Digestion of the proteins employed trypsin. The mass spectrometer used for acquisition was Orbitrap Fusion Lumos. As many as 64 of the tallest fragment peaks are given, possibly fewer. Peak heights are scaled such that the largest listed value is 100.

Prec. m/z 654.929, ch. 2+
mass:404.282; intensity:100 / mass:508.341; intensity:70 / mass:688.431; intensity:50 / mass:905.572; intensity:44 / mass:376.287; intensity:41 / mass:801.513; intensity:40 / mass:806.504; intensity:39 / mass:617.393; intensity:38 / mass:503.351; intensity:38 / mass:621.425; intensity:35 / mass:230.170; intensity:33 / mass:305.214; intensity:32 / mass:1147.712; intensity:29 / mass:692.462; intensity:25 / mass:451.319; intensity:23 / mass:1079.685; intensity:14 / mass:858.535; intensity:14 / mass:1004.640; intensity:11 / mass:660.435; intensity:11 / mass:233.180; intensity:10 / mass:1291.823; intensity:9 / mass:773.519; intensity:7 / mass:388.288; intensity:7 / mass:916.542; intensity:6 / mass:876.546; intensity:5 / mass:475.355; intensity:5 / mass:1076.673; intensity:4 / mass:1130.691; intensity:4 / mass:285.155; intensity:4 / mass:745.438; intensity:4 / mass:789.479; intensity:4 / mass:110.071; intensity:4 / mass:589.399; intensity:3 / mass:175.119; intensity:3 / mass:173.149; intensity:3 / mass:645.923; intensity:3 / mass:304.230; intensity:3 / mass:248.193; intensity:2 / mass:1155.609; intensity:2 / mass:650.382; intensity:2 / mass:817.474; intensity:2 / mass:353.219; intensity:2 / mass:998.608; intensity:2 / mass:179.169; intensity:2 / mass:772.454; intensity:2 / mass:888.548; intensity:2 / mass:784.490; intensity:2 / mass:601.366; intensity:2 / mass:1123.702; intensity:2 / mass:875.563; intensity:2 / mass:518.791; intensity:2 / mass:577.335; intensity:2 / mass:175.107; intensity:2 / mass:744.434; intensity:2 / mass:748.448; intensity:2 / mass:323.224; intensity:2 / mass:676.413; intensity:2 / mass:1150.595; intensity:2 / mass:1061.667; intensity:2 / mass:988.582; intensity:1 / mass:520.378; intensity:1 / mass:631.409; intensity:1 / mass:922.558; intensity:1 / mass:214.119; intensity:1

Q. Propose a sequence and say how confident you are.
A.
* [+304.2071]-VVNALGK[+304.2071]	99%

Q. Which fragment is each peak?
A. 214.119 (int. VN) | 285.155 (int. VNA) | 305.214 (whole tag) | 376.287 (a1) | 404.282 (b1) | 451.319 (y1) | 475.355 (a2) | 503.351 (b2) | 508.341 (y2) | 589.399 (a3) | 617.393 (b3) | 621.425 (y3) | 645.923 (precursor-H2O++) | 660.435 (a4) | 688.431 (b4) | 692.462 (y4) | 773.519 (a5) | 784.490 (b5-NH3) | 789.479 (y5-NH3) | 801.513 (b5) | 806.504 (y5) | 858.535 (b6) | 888.548 (y6-NH3) | 905.572 (y6)